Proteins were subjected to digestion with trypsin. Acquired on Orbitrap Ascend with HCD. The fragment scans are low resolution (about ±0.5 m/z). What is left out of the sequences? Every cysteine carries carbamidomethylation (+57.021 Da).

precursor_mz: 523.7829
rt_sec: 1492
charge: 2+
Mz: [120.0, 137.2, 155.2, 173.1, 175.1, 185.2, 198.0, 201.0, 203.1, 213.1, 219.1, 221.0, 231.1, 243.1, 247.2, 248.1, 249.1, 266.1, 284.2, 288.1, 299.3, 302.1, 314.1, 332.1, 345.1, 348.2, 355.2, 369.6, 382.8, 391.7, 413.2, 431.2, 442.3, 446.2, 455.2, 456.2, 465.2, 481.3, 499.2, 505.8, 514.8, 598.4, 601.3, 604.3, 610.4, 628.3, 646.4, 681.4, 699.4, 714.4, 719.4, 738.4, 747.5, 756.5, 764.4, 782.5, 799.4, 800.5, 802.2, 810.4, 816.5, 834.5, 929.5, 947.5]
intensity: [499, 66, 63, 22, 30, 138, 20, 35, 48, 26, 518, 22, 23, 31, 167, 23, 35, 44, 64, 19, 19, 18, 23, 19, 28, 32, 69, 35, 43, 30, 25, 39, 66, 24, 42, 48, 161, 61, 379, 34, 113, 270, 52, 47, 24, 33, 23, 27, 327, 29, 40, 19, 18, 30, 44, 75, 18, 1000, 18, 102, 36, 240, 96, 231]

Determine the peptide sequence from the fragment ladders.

For the precursor at m/z 523.7829 in charge state 2+, the neutral mass is 1045.551 Da.

The y series goes from the C-terminus, and its starting value is water plus a proton (19.018):
y 155.2: +136.2 = a gap, not read here
y 284.2: +129.0 = E
y 355.2: +71.0 = A
y 442.3: +87.1 = S
y 499.2: +56.9 = G
y 598.4: +99.2 = V
y 699.4: +101.0 = T
y 800.5: +101.1 = T
y 947.5: +147.0 = F
Last y ion to whole peptide (MH+): 99.1 = V

Start at 1.007 (a proton) and follow the b series from the N-terminus:
b2 247.2: +246.2 = a mass that would fit D + M, or F + V, or M(+15.99) + V
b3 348.2: +101.0 = T

Together the steps give VFTTVGSAE[136.2], with each open stretch written as its mass.

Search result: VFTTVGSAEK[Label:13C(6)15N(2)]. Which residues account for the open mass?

The gap of 136.2 is K[Label:13C(6)15N(2)], calculated 136.109.
The peptide's calculated mass is 1045.554 Da.

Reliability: 0.99
Fragment annotation:
imm F 120.0
y1-H2O 137.2
y1 155.2
a2 219.1
b2 247.2
y2-H2O 266.1
y2 284.2
b3 348.2
y3 355.2
b4-H2O 431.2
y4 442.3
y9-H2O^2 465.2
y5-H2O 481.3
y5 499.2
prec-H2O^2 514.8
y6 598.4
y7-H2O 681.4
y7 699.4
y8-H2O 782.5
y8 800.5
y9-H2O 929.5
y9 947.5